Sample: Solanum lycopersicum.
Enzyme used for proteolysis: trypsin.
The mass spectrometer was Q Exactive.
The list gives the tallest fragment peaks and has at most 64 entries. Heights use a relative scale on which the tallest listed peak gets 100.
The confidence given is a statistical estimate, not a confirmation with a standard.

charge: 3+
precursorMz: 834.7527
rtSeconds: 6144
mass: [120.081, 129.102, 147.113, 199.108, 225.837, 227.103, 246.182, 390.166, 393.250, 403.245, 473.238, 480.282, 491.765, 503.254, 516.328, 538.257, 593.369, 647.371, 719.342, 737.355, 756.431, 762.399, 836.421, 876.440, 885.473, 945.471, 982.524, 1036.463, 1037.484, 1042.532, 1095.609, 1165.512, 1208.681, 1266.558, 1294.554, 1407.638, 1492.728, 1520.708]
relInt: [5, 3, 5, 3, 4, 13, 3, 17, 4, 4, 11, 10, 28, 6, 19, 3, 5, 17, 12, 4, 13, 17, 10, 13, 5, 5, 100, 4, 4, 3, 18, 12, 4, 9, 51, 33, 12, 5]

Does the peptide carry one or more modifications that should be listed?
Yes, the peptide bears carbamidomethylation on C8.

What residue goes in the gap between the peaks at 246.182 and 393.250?
The peaks are 147.068 apart, matching phenylalanine (F) with residue mass 147.068.

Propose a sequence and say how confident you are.
- RVFIMDNC(+57.02)EELIPEYLSFVK, 99%

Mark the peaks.
120.08 is b2-NH3 2+, 129.10 is y1-H2O, 147.11 is y1, 199.11 is int PE-CO, 227.10 is int PE, 246.18 is y2, 390.17 is int PEY, 393.25 is y3, 403.25 is b3, 480.28 is y4, 491.77 is y8 2+, 503.25 is int IPEY, 516.33 is b4, 593.37 is y5, 647.37 is b5, 737.36 is int PEYLSF, 756.43 is y6, 762.40 is b6, 876.44 is b7, 885.47 is y7, 982.52 is y8, 1036.46 is b8, 1095.61 is y9, 1165.51 is b9, 1266.56 is a10, 1294.55 is b10, 1407.64 is b11

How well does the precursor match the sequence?
Against the calculated m/z of 834.7518, the error is +1.1 ppm.

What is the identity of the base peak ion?
m/z 982.524, ion y8, the last 8 residues (PEYLSFVK), charge 1+.